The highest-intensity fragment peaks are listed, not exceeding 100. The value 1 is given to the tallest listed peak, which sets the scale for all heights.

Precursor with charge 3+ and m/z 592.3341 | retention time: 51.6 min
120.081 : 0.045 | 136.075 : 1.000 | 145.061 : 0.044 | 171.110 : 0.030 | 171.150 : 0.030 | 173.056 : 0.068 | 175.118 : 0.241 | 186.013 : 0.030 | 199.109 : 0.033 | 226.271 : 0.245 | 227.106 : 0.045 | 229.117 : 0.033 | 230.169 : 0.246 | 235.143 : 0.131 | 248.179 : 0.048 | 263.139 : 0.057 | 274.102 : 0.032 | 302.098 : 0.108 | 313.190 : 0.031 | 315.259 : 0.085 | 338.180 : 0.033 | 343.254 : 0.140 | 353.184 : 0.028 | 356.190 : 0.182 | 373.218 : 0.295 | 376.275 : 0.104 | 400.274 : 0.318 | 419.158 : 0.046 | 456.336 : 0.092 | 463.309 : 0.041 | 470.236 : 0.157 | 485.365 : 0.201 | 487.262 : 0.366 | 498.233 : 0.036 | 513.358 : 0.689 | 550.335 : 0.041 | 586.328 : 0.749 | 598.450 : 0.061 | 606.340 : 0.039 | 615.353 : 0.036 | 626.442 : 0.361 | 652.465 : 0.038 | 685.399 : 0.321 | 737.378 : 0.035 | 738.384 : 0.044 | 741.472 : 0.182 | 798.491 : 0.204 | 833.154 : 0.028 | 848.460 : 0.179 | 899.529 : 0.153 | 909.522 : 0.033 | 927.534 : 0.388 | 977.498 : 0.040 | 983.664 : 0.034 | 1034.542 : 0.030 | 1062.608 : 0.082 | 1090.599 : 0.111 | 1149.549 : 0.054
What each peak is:
- 175.12: y1 +R
- 373.22: y3 +PT
- 487.26: y4 +N
- 586.33: y5 +V
- 685.40: y6 +V
- 848.46: y7 +Y
- 977.50: y8 +E
- 1149.55: y10 +DG
- 343.25: b1 +(+229.16)-I
- 400.27: b2 +G
- 513.36: b3 +I
- 626.44: b4 +I
- 741.47: b5 +D
- 798.49: b6 +G
- 927.53: b7 +E
- 1090.60: b8 +Y
- 356.19: y3-NH3
- 470.24: y4-NH3
- 909.52: b7-H2O
- 315.26: a1
- 485.37: a3
- 598.45: a4
- 145.06: int(DG-CO)
- 171.11: int(GI)
- 173.06: int(DG)
- 199.11: int(PT)
- 229.12: int(ID)
- 235.14: int(YV-CO)
- 263.14: int(YV)
- 302.10: int(DGE)
- 136.08: imm Y
- 230.17: intact tag
Leading candidate: (+229.16)-IGIIDGEYVVNPTR 99%
Modified residues: a TMT 6/10/11-plex tag on the N-terminus
Intensity explained: 83%
Bonds covered: 12 of 13
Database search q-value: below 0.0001
Protein's organism: Homo sapiens
Measured neutral mass: 1773.980 Da
Stretches of unproven order: P12-T13

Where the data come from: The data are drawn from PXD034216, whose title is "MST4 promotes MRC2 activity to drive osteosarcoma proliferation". Species of origin: Homo sapiens. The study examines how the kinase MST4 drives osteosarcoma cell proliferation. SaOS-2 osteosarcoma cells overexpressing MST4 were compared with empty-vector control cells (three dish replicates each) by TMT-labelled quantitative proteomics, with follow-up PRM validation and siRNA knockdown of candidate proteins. Sample details: strain: SaOS-2; material: osteosarcoma cells; tmt mix: MST4 overexpression and empty vector control, three replicates each. Digest: trypsin. For these measurements the instrument was Orbitrap Fusion and fragmentation was done by HCD.